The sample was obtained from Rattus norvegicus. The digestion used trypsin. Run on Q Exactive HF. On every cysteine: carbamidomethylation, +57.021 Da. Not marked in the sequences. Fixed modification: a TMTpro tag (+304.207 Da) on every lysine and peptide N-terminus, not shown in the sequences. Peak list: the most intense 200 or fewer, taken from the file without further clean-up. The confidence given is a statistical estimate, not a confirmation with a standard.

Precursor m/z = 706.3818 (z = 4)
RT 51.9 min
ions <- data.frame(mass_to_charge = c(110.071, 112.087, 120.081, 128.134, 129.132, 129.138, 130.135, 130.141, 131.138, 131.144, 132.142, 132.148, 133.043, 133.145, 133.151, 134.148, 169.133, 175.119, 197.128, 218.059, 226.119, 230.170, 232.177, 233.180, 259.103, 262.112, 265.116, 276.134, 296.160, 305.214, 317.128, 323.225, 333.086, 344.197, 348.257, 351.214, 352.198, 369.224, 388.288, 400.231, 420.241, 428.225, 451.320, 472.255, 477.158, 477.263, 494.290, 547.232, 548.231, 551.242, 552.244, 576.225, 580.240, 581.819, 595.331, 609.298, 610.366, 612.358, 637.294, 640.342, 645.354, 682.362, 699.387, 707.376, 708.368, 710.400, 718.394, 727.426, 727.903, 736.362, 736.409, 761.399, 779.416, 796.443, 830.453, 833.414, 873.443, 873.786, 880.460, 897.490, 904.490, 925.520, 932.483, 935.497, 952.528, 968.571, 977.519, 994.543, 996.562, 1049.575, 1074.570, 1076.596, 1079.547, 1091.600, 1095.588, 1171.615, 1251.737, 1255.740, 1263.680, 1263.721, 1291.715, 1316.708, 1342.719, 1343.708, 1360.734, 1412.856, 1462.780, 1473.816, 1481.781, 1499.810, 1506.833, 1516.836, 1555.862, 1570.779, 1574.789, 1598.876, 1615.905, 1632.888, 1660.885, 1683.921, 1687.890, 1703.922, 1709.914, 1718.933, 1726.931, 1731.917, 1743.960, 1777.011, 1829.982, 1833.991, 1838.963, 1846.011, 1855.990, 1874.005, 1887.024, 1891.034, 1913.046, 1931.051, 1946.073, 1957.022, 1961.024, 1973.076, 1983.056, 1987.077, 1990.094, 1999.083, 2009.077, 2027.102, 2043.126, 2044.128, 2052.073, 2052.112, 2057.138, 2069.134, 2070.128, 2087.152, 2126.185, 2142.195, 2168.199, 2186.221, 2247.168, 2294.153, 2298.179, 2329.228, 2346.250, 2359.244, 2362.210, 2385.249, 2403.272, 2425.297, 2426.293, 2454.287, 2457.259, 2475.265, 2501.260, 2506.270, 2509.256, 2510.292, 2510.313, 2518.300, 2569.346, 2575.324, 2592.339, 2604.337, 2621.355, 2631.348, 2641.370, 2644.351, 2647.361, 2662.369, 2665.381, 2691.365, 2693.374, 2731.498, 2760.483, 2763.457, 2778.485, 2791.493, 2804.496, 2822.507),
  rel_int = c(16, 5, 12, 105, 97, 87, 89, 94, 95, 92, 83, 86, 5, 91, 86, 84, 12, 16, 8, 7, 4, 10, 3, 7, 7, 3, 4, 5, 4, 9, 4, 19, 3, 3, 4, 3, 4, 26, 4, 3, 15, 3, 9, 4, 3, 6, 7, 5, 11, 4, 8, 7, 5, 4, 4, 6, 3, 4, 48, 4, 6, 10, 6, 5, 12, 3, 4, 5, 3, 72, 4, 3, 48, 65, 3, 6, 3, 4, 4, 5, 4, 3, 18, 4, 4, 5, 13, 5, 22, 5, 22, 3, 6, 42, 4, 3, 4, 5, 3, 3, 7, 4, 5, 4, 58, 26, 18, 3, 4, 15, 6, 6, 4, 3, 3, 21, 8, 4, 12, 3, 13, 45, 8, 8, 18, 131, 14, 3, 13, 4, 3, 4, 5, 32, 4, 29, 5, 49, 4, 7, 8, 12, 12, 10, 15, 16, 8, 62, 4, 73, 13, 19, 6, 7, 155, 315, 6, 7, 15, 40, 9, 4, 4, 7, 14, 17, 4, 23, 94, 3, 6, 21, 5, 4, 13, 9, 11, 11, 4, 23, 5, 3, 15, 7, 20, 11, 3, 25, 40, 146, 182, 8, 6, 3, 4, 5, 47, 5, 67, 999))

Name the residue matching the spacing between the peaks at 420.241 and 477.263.
The gap amounts to 57.022; the matching residue is glycine (G) at residue mass 57.021.

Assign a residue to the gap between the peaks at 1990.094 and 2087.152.
Between the peaks lies a gap of 97.058, matching proline (P), for which the residue mass is 97.053.

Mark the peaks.
112.087 → immonium R-NH3
120.081 → immonium F
128.134 → tag reporter
129.132 → tag reporter
129.138 → tag reporter
130.135 → tag reporter
130.141 → tag reporter
131.138 → tag reporter
131.144 → tag reporter
132.142 → tag reporter
132.148 → tag reporter
133.043 → immonium C(cam)
133.145 → tag reporter
133.151 → tag reporter
134.148 → tag reporter
169.133 → VP-CO internal
175.119 → y1
197.128 → VP internal
218.059 → GC internal
276.134 → FQ internal
296.160 → PPT internal
305.214 → tag ion
317.128 → GCV internal
344.197 → PVF internal
351.214 → y3-H2O
352.198 → y3-NH3
369.224 → y3
420.241 → b1
428.225 → PSSR internal
472.255 → PVFQ internal
477.263 → b2
581.819 → y11²⁺
595.331 → y5-NH3
609.298 → a3
612.358 → y5
637.294 → b3
682.362 → y6-NH3
699.387 → y6
708.368 → a4
727.426 → PVFQVR internal
736.362 → b4
779.416 → y7-NH3
796.443 → y7
833.414 → b5
880.460 → y8-NH3
897.490 → y8
904.490 → a6
932.483 → b6
977.519 → y9-NH3
994.543 → y9
1074.570 → y10-NH3
1079.547 → b7
1091.600 → y10
1263.680 → y12
1342.719 → y13-H2O
1360.734 → y13
1462.780 → b10
1499.810 → y14-NH3
1516.836 → y14
1598.876 → y15-NH3
1615.905 → y15
1632.888 → a12
1660.885 → b12
1703.922 → a13
1726.931 → y16-NH3
1731.917 → b13
1743.960 → y16
1874.005 → y17-NH3
1891.034 → y17
1973.076 → y18-NH3
1990.094 → y18
2009.077 → b16-H2O
2069.134 → y19-H2O
2070.128 → y19-NH3
2087.152 → y19
2168.199 → y20-H2O
2186.221 → y20
2298.179 → b19
2329.228 → y21-NH3
2346.250 → y21
2385.249 → y22-H2O
2403.272 → y22
2426.293 → a20
2454.287 → b20
2631.348 → b22-NH3
2822.507 → parent

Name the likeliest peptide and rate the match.
DGCVPVFQVRPTAPPTPSSRPPR
Estimated confidence: 99%

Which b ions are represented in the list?
b1, b2, b3, b4, b5, b6, b7, b10, b12, b13, b19 and b20.

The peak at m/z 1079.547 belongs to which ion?
At m/z 1079.547: b7, corresponding to the first 7 residues (DGCVPVF), charge 1+.

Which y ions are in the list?
y1, y3, y5, y6, y7, y8, y9, y10, y11, y12, y13, y14, y15, y16, y17, y18, y19, y20, y21 and y22.

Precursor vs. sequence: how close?
0.0 ppm, based on a calculated m/z of 706.3818.